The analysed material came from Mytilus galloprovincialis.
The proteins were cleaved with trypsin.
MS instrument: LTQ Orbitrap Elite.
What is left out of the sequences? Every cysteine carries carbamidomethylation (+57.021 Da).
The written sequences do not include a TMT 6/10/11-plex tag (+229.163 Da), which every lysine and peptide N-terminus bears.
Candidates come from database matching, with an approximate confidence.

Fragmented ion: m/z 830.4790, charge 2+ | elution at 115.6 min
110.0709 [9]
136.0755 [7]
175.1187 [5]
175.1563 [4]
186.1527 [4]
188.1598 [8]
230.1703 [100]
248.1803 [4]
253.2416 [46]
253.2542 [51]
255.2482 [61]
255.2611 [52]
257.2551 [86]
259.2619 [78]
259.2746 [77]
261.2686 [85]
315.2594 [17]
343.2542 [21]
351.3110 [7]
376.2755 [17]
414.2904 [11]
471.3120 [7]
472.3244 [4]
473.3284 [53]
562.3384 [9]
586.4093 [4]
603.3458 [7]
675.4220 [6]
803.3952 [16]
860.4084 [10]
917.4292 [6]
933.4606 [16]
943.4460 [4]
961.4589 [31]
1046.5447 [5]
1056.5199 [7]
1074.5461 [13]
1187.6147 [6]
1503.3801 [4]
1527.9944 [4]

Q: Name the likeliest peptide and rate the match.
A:
#1 LAGCGDGTIIPK | almost certain

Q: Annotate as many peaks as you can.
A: [(230.1703, "whole tag"), (315.2594, "a1"), (343.2542, "b1"), (376.2755, "y1"), (414.2904, "b2"), (471.3120, "b3"), (473.3284, "y2"), (586.4093, "y3"), (803.3952, "b6"), (860.4084, "b7"), (933.4606, "a8"), (943.4460, "b8-18"), (961.4589, "b8"), (1046.5447, "a9"), (1056.5199, "b9-18"), (1074.5461, "b9"), (1187.6147, "b10")]